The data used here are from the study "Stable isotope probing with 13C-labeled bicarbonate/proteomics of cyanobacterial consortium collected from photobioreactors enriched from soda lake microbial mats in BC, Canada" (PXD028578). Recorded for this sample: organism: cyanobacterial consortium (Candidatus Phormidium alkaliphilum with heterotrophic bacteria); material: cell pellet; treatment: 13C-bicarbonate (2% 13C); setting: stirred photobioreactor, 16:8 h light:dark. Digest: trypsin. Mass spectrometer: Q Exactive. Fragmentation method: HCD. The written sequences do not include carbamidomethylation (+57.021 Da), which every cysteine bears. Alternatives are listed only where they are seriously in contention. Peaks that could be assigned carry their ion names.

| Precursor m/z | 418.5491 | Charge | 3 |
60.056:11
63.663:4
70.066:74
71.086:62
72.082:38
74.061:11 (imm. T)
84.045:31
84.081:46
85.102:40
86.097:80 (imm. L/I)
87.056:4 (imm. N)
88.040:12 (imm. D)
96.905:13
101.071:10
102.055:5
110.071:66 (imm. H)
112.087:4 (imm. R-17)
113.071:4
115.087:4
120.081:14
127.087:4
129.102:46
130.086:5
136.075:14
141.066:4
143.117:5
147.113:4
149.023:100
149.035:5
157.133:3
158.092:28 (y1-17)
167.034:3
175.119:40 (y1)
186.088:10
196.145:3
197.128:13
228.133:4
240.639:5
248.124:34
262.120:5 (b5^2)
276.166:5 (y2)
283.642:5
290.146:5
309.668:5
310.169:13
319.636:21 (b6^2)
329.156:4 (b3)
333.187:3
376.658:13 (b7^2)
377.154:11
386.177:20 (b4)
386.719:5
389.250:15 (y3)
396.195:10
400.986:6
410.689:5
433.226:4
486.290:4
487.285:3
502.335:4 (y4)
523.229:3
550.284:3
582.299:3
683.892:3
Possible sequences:
- RGDGHDNILTR: almost certain
Molecular formula: C50H84N20O18
Calculated mass: 1252.6272 Da
Explained intensity: 32%
Bonds covered: 8 of 10
Observed mass: 1252.625 Da